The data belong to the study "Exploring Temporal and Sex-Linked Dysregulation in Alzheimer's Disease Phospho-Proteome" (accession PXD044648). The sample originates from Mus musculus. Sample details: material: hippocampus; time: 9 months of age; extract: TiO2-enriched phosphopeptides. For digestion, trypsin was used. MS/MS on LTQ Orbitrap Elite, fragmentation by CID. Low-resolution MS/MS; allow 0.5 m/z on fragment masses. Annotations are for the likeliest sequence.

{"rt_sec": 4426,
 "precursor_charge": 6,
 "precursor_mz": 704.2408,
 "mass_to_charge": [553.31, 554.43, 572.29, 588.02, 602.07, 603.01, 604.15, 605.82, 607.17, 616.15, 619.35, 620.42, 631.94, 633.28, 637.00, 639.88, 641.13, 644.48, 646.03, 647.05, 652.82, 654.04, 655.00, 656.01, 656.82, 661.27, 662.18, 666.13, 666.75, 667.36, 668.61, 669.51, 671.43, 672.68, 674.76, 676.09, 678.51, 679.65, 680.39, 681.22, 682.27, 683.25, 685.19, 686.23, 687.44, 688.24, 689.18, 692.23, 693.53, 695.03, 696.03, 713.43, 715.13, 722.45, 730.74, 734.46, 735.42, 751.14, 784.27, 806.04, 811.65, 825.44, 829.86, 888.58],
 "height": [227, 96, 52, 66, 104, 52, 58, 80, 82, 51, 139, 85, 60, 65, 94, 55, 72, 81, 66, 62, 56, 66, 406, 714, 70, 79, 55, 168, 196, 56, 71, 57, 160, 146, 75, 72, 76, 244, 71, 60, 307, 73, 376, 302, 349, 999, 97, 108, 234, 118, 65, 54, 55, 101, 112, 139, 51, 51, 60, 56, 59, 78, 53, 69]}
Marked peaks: no ion series assigned
First choice: unidentified